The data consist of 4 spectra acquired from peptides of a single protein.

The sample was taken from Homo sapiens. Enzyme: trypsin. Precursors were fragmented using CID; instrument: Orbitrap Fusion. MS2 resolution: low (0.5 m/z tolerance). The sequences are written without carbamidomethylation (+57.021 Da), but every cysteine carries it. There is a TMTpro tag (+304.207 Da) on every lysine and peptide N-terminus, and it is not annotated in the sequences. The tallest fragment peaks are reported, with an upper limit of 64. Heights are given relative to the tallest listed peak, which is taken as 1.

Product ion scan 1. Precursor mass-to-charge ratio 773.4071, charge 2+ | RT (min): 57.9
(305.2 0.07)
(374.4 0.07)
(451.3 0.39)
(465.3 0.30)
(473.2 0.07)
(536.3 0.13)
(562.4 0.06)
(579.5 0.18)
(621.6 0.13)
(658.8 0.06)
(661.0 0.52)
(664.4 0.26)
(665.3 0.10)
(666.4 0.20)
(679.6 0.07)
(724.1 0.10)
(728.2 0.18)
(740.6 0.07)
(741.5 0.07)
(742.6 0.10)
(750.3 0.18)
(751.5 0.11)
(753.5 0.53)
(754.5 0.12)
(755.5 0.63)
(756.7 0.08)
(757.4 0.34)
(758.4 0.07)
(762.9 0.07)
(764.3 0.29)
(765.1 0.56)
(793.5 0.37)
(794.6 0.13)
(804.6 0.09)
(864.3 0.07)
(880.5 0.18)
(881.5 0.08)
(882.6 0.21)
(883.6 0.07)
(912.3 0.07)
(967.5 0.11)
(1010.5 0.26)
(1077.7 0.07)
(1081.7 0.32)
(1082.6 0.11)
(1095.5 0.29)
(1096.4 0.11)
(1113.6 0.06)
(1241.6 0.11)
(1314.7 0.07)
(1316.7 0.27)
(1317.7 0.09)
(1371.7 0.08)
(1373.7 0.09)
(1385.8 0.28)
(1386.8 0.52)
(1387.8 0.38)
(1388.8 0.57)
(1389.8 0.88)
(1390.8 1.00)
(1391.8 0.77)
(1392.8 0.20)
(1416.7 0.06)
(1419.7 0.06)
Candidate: CAQESSQK (confidence 99%)
Labelled peaks:
(305.2 0.07) [?]
(374.4 0.07) [?]
(451.3 0.39) [y1+]
(465.3 0.30) [b1+]
(473.2 0.07) [?]
(536.3 0.13) [b2+]
(562.4 0.06) [y2-NH3+]
(579.5 0.18) [y2+]
(621.6 0.13) [?]
(658.8 0.06) [?]
(661.0 0.52) [?]
(664.4 0.26) [b3+]
(665.3 0.10) [b3+ iso1]
(666.4 0.20) [y3+]
(679.6 0.07) [?]
(724.1 0.10) [?]
(728.2 0.18) [?]
(740.6 0.07) [?]
(741.5 0.07) [?]
(742.6 0.10) [?]
(750.3 0.18) [?]
(751.5 0.11) [?]
(753.5 0.53) [y4+]
(754.5 0.12) [y4+ iso1]
(755.5 0.63) [?]
(756.7 0.08) [?]
(757.4 0.34) [?]
(758.4 0.07) [?]
(762.9 0.07) [?]
(764.3 0.29) [precursor-H2O++]
(765.1 0.56) [?]
(793.5 0.37) [b4+]
(794.6 0.13) [b4+ iso1]
(804.6 0.09) [?]
(864.3 0.07) [?]
(880.5 0.18) [b5+]
(881.5 0.08) [b5+ iso1]
(882.6 0.21) [y5+]
(883.6 0.07) [y5+ iso1]
(912.3 0.07) [?]
(967.5 0.11) [b6+]
(1010.5 0.26) [y6+]
(1077.7 0.07) [b7-H2O+]
(1081.7 0.32) [y7+]
(1082.6 0.11) [y7+ iso1]
(1095.5 0.29) [b7+]
(1096.4 0.11) [b7+ iso1]
(1113.6 0.06) [?]
(1241.6 0.11) [?]
(1314.7 0.07) [?]
(1316.7 0.27) [?]
(1317.7 0.09) [?]
(1371.7 0.08) [?]
(1373.7 0.09) [?]
(1385.8 0.28) [?]
(1386.8 0.52) [?]
(1387.8 0.38) [?]
(1388.8 0.57) [?]
(1389.8 0.88) [?]
(1390.8 1.00) [?]
(1391.8 0.77) [?]
(1392.8 0.20) [?]
(1416.7 0.06) [?]
(1419.7 0.06) [?]

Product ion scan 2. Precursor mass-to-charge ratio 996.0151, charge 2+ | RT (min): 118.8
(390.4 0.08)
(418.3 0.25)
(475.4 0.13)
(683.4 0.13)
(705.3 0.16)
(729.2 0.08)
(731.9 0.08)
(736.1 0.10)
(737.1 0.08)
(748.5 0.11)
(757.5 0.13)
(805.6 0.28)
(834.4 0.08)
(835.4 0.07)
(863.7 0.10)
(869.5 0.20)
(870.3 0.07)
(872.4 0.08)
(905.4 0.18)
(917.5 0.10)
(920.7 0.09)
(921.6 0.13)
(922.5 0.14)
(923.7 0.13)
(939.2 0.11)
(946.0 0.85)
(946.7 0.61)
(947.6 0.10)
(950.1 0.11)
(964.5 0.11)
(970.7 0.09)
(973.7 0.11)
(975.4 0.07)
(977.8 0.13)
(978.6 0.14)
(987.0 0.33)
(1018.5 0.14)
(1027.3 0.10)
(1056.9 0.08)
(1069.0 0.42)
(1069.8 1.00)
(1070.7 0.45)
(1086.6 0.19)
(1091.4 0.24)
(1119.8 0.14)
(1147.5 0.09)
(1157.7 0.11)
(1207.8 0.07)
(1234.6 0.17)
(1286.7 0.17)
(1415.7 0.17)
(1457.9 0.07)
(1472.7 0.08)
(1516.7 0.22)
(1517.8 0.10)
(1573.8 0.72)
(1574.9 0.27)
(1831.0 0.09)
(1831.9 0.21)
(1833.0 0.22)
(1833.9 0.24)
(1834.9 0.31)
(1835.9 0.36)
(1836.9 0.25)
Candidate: LGPGQSEIAEELCQR (confidence 99%)
Labelled peaks:
(390.4 0.08) [a1+]
(418.3 0.25) [b1+]
(475.4 0.13) [b2+]
(683.4 0.13) [?]
(705.3 0.16) [y5+]
(729.2 0.08) [?]
(731.9 0.08) [?]
(736.1 0.10) [?]
(737.1 0.08) [?]
(748.5 0.11) [?]
(757.5 0.13) [b5+]
(805.6 0.28) [?]
(834.4 0.08) [y6+]
(835.4 0.07) [?]
(863.7 0.10) [?]
(869.5 0.20) [?]
(870.3 0.07) [?]
(872.4 0.08) [?]
(905.4 0.18) [y7+]
(917.5 0.10) [?]
(920.7 0.09) [?]
(921.6 0.13) [?]
(922.5 0.14) [?]
(923.7 0.13) [?]
(939.2 0.11) [?]
(946.0 0.85) [?]
(946.7 0.61) [?]
(947.6 0.10) [?]
(950.1 0.11) [?]
(964.5 0.11) [?]
(970.7 0.09) [?]
(973.7 0.11) [b7+]
(975.4 0.07) [?]
(977.8 0.13) [?]
(978.6 0.14) [?]
(987.0 0.33) [precursor-H2O++]
(1018.5 0.14) [y8+]
(1027.3 0.10) [?]
(1056.9 0.08) [?]
(1069.0 0.42) [?]
(1069.8 1.00) [?]
(1070.7 0.45) [?]
(1086.6 0.19) [b8+]
(1091.4 0.24) [?]
(1119.8 0.14) [?]
(1147.5 0.09) [y9+]
(1157.7 0.11) [b9+]
(1207.8 0.07) [?]
(1234.6 0.17) [y10+]
(1286.7 0.17) [b10+]
(1415.7 0.17) [b11+]
(1457.9 0.07) [?]
(1472.7 0.08) [?]
(1516.7 0.22) [y13+]
(1517.8 0.10) [y13+ iso1]
(1573.8 0.72) [y14+]
(1574.9 0.27) [y14+ iso1]
(1831.0 0.09) [?]
(1831.9 0.21) [?]
(1833.0 0.22) [?]
(1833.9 0.24) [?]
(1834.9 0.31) [?]
(1835.9 0.36) [?]
(1836.9 0.25) [?]

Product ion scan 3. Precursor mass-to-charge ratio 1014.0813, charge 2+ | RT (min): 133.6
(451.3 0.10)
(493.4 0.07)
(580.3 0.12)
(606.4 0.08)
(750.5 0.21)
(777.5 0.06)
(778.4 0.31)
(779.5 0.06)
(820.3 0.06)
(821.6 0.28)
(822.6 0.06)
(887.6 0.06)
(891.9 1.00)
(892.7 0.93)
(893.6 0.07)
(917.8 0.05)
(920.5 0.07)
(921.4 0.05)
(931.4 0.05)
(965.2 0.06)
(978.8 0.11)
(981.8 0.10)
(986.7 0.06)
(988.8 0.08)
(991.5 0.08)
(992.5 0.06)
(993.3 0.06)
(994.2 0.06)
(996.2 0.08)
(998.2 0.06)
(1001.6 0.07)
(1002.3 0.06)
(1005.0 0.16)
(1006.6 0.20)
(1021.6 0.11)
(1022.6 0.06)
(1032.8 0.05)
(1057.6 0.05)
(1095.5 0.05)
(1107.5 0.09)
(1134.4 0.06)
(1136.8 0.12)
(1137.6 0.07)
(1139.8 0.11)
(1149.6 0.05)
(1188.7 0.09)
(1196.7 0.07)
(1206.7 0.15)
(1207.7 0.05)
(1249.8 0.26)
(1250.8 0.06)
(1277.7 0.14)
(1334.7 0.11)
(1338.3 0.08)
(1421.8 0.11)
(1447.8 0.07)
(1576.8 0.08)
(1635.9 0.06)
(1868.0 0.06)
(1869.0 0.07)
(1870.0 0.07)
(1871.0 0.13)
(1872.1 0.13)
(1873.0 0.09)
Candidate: STLGDLDTVAGLEK (confidence 99%)
Labelled peaks:
(451.3 0.10) [y1+]
(493.4 0.07) [b2+]
(580.3 0.12) [y2+]
(606.4 0.08) [b3+]
(750.5 0.21) [y4+]
(777.5 0.06) [?]
(778.4 0.31) [b5+]
(779.5 0.06) [b5+ iso1]
(820.3 0.06) [?]
(821.6 0.28) [y5+]
(822.6 0.06) [y5+ iso1]
(887.6 0.06) [?]
(891.9 1.00) [?]
(892.7 0.93) [?]
(893.6 0.07) [?]
(917.8 0.05) [?]
(920.5 0.07) [y6+]
(921.4 0.05) [?]
(931.4 0.05) [?]
(965.2 0.06) [?]
(978.8 0.11) [?]
(981.8 0.10) [?]
(986.7 0.06) [?]
(988.8 0.08) [?]
(991.5 0.08) [?]
(992.5 0.06) [?]
(993.3 0.06) [?]
(994.2 0.06) [?]
(996.2 0.08) [?]
(998.2 0.06) [?]
(1001.6 0.07) [?]
(1002.3 0.06) [?]
(1005.0 0.16) [precursor-H2O++]
(1006.6 0.20) [b7+]
(1021.6 0.11) [y7+]
(1022.6 0.06) [y7+ iso1]
(1032.8 0.05) [?]
(1057.6 0.05) [?]
(1095.5 0.05) [?]
(1107.5 0.09) [b8+]
(1134.4 0.06) [?]
(1136.8 0.12) [y8+]
(1137.6 0.07) [y8+ iso1]
(1139.8 0.11) [?]
(1149.6 0.05) [?]
(1188.7 0.09) [b9-H2O+]
(1196.7 0.07) [?]
(1206.7 0.15) [b9+]
(1207.7 0.05) [b9+ iso1]
(1249.8 0.26) [y9+]
(1250.8 0.06) [y9+ iso1]
(1277.7 0.14) [b10+]
(1334.7 0.11) [b11+]
(1338.3 0.08) [?]
(1421.8 0.11) [y11+]
(1447.8 0.07) [b12+]
(1576.8 0.08) [b13+]
(1635.9 0.06) [y13+]
(1868.0 0.06) [?]
(1869.0 0.07) [?]
(1870.0 0.07) [?]
(1871.0 0.13) [?]
(1872.1 0.13) [?]
(1873.0 0.09) [?]

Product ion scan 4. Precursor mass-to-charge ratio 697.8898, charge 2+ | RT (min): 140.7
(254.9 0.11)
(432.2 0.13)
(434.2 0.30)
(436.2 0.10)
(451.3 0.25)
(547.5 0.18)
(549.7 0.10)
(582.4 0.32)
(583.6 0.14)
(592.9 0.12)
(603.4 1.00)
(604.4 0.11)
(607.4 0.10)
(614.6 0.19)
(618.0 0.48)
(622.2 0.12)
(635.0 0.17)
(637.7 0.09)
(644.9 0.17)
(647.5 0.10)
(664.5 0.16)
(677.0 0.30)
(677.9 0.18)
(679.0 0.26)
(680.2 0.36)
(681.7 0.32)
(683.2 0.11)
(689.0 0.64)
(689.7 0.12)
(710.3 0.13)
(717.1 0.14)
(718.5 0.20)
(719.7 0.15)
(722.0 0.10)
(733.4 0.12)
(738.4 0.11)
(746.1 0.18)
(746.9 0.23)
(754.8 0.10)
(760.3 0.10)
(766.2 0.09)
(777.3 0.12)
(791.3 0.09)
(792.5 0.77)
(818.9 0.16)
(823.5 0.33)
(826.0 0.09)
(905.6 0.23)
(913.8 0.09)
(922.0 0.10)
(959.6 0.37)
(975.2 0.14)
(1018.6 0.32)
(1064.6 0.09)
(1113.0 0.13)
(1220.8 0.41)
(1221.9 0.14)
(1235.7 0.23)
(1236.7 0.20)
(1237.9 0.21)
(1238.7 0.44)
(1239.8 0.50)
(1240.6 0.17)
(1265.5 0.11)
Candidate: MLQDLLSDR (confidence 98%)
Labelled peaks:
(254.9 0.11) [?]
(432.2 0.13) [?]
(434.2 0.30) [?]
(436.2 0.10) [b1+]
(451.3 0.25) [?]
(547.5 0.18) [?]
(549.7 0.10) [?]
(582.4 0.32) [?]
(583.6 0.14) [?]
(592.9 0.12) [?]
(603.4 1.00) [y5+]
(604.4 0.11) [y5+ iso1]
(607.4 0.10) [?]
(614.6 0.19) [?]
(618.0 0.48) [?]
(622.2 0.12) [?]
(635.0 0.17) [?]
(637.7 0.09) [?]
(644.9 0.17) [?]
(647.5 0.10) [?]
(664.5 0.16) [?]
(677.0 0.30) [?]
(677.9 0.18) [?]
(679.0 0.26) [?]
(680.2 0.36) [?]
(681.7 0.32) [?]
(683.2 0.11) [?]
(689.0 0.64) [precursor-H2O++]
(689.7 0.12) [?]
(710.3 0.13) [?]
(717.1 0.14) [?]
(718.5 0.20) [y6+]
(719.7 0.15) [?]
(722.0 0.10) [?]
(733.4 0.12) [?]
(738.4 0.11) [?]
(746.1 0.18) [?]
(746.9 0.23) [?]
(754.8 0.10) [?]
(760.3 0.10) [?]
(766.2 0.09) [?]
(777.3 0.12) [?]
(791.3 0.09) [?]
(792.5 0.77) [b4+]
(818.9 0.16) [?]
(823.5 0.33) [?]
(826.0 0.09) [?]
(905.6 0.23) [b5+]
(913.8 0.09) [?]
(922.0 0.10) [?]
(959.6 0.37) [y8+]
(975.2 0.14) [?]
(1018.6 0.32) [b6+]
(1064.6 0.09) [?]
(1113.0 0.13) [?]
(1220.8 0.41) [b8+]
(1221.9 0.14) [b8+ iso1]
(1235.7 0.23) [?]
(1236.7 0.20) [?]
(1237.9 0.21) [?]
(1238.7 0.44) [?]
(1239.8 0.50) [?]
(1240.6 0.17) [?]
(1265.5 0.11) [?]

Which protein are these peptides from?
Myomegalin (PDE4DIP, Q5VU43).